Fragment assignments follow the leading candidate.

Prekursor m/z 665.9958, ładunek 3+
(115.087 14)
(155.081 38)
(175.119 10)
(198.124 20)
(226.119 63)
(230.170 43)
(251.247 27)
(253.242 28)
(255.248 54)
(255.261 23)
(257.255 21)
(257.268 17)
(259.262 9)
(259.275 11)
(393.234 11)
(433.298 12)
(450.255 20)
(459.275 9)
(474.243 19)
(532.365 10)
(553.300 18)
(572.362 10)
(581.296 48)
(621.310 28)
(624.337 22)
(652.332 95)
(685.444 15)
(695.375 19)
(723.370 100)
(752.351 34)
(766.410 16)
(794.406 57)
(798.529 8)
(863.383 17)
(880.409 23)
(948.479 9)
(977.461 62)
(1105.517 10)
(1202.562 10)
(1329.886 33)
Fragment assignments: y1 +R 175.119, y5 474.243, y6 +F 621.310, y7 +M 752.351, y8 +Q 880.409, y9 +P 977.461, y11 +GA 1105.517, b1 +(+229.16)-Y 393.234, b2 +G 450.255, b3 +M 581.296, b4 +A 652.332, b5 +A 723.370, b6 +A 794.406, b8 +PG 948.479, y8-NH3 863.383, a3 553.300, a4 624.337, a5 695.375, a6 766.410, internal-PG 155.081, internal-PQ-CO 198.124, internal-PQ 226.119, whole tag 230.170
Interpretation: (+229.16)-YGMAAAPGAPQMFGNAGR
Reliability: very high
Modified residues: a TMT 6/10/11-plex tag on the N-terminus; Formula: C84[13C]4H135N24[15N]O24S2; Monoisotopic mass: 1994.9658 Da; Matched intensity: 72%; Cleavages seen: 14 of 17; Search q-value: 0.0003; From protein: Sterol carrier protein 2 (A0A3Q2CYW3); Location: 143-160; Taxon: Cyprinodon variegatus

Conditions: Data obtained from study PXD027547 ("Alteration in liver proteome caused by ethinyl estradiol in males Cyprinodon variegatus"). The sample derives from Cyprinodon variegatus. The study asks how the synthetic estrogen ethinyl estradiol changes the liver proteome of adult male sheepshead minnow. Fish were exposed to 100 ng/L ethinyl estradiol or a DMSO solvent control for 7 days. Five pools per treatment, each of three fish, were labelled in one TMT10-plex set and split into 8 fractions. Sample conditions: run type: fraction series; material: liver; sex: male; TMT mix: 5 ethinyl estradiol 100 ng/L pools and 5 solvent control (DMSO) pools; time: 7 days exposure. Protease: trypsin. The instrument in this experiment was LTQ Orbitrap Elite.